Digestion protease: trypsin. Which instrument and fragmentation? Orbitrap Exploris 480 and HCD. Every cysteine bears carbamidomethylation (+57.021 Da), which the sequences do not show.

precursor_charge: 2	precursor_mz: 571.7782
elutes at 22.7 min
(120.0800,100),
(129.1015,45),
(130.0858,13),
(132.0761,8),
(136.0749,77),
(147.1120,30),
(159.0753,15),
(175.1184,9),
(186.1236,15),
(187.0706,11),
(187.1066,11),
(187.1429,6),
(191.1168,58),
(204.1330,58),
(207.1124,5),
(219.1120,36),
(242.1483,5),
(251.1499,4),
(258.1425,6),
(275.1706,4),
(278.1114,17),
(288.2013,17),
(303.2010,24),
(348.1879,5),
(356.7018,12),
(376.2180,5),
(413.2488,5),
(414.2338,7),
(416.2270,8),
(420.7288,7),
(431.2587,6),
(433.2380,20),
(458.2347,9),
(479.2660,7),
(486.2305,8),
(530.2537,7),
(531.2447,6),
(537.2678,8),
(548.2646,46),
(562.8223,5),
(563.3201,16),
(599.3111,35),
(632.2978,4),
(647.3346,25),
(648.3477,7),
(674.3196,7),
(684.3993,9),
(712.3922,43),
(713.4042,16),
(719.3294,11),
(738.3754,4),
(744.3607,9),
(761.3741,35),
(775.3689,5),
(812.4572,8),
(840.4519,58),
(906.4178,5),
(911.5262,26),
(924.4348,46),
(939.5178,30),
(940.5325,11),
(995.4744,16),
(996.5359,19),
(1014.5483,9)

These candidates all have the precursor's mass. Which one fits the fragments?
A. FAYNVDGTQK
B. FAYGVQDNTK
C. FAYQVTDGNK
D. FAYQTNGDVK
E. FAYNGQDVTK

A. Matched b and y ion counts: 10 for A, 5 for B, 5 for C, 5 for D and 6 for E.

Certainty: 99%
Peak annotations:
immonium F: 120.0800
immonium Y: 136.0749
a2: 191.1168
y5: 548.2646
y8: 924.4348
y1-H2O: 129.1015
b2: 219.1120
y7: 761.3741
y1: 147.1120
y6: 647.3346
y4: 433.2380
int(YN): 278.1114
y9: 995.4744
int(GT): 159.0753
y1-NH3: 130.0858
y5-H2O: 530.2537
y2-NH3: 258.1425
y3: 376.2180
y2: 275.1706